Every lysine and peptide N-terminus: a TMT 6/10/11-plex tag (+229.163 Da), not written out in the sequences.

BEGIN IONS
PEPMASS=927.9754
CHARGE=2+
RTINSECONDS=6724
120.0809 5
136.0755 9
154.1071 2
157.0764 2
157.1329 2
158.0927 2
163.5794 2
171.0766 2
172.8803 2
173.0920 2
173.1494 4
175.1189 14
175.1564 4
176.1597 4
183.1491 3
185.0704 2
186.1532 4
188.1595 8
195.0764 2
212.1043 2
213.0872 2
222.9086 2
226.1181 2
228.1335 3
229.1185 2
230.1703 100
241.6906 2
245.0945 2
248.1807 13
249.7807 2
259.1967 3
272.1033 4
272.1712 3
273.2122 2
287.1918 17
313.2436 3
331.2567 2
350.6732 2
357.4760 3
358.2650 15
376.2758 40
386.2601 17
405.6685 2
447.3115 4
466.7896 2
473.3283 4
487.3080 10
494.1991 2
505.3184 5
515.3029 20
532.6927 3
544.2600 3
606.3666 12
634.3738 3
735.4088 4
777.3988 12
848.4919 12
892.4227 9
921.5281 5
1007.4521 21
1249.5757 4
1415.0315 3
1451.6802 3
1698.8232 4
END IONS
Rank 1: GVEFDDDLETEK
How sure: secure
Mods: only the fixed ones; Elemental formula: C75[13C]8H129N15[15N]2O30; Monoisotopic mass: 1853.9300 Da; Error: +3.3 ppm; Share of listed intensity explained: 67%; Bond coverage: 10 of 11; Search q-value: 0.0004; Observed mass: 1853.936 Da; Stretches of unproven order: F4-D5
Ion assignments: [(230.1703, "tag ion"), (376.2758, "y1"), (1007.4521, "b7"), (515.3029, "b3"), (287.1918, "b1"), (386.2601, "b2"), (358.2650, "a2"), (606.3666, "y3"), (777.3988, "b5"), (848.4919, "y5"), (487.3080, "a3"), (892.4227, "b6"), (120.0809, "imm(F)"), (505.3184, "y2"), (735.4088, "y4"), (1249.5757, "b9"), (259.1967, "a1"), (1451.6802, "y10-H2O"), (229.1185, "int. VE")]

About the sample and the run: The sample was taken from Arabidopsis thaliana. Conditions of this sample: material: leaf thylakoid membrane; extract: phosphopeptides (Fe3+-NTA IMAC enrichment); fraction: 03. Enzyme: trypsin. Acquisition instrument: Q Exactive.